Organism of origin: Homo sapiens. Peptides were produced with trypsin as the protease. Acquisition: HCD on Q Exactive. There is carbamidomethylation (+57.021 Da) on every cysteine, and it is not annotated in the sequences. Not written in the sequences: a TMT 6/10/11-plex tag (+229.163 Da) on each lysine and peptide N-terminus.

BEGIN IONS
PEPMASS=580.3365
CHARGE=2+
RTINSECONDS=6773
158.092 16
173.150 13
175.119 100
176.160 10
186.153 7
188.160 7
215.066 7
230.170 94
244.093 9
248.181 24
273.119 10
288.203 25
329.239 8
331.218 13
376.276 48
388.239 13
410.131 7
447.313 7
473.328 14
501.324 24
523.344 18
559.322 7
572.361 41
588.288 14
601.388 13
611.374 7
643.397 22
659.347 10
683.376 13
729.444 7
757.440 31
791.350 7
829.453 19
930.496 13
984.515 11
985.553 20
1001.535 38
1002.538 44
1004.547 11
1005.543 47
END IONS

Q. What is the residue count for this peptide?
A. The peptide is 9 residues long.

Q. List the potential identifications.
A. TGLAANLDR
Confidence: 99%

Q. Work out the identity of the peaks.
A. [(175.119, "y1"), (230.170, "intact tag"), (572.361, "b4"), (757.440, "b6"), (501.324, "b3"), (643.397, "b5"), (985.553, "b8"), (829.453, "y8"), (158.092, "y1-NH3"), (473.328, "a3"), (331.218, "b1"), (388.239, "b2"), (659.347, "y6"), (273.119, "y2-NH3"), (729.444, "a6")]

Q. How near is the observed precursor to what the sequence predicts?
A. Taking 580.3353 as the calculated m/z, the error equals +2.1 ppm.

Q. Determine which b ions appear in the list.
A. b1, b2, b3, b4, b5, b6 and b8.